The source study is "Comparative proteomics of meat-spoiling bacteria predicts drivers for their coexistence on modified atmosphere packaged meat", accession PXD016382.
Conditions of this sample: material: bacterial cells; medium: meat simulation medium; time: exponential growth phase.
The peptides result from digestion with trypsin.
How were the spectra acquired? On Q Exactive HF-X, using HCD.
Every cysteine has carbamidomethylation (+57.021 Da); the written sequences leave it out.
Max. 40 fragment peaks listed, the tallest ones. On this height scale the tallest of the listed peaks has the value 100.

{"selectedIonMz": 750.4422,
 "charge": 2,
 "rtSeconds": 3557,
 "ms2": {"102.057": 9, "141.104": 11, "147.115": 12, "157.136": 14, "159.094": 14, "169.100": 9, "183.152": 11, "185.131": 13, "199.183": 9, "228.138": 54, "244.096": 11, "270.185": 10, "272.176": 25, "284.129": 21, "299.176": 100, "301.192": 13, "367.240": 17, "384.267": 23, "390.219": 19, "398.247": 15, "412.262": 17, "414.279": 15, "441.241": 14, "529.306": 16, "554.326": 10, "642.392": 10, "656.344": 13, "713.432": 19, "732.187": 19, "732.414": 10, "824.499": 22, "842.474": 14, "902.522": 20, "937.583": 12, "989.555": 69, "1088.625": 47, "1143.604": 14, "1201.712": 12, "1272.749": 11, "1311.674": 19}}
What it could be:
#1 LNALVSGLQTIGWK (99%)
Precursor mass error: +12.7 ppm
Matched intensity: 57%
Source protein: Aspartate aminotransferase (mtnE, A0A1D2LZ78)
Protein's organism: Brochothrix thermosphacta
Observed mass: 1498.870 Da
Assignments:
147.12 y1
157.14 int AL-CO
159.09 Imm-W
185.13 int AL
228.14 b2
299.18 b3
384.27 a4
390.22 y3
398.25 int NALV
412.26 b4
732.41 y6
902.52 y8
989.56 y9
1088.63 y10
1201.71 y11
1272.75 y12